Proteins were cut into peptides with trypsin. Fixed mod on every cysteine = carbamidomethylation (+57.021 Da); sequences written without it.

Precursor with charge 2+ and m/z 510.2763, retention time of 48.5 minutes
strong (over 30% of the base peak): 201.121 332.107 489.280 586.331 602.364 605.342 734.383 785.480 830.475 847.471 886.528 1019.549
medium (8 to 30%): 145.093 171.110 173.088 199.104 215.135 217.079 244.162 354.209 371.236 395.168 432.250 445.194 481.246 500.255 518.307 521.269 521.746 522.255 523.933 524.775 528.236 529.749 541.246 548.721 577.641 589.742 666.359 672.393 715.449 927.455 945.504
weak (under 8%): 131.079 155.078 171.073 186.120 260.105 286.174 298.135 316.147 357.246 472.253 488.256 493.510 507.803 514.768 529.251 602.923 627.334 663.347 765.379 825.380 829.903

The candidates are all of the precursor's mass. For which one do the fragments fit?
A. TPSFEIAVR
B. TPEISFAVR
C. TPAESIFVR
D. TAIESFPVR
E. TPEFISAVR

Option D.

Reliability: 0.99
Matched peaks: {"286.174": "b3", "354.209": "y3-NH3", "371.236": "y3", "518.307": "y4", "605.342": "y5", "734.383": "y6", "847.471": "y7", "1019.549": "precursor"}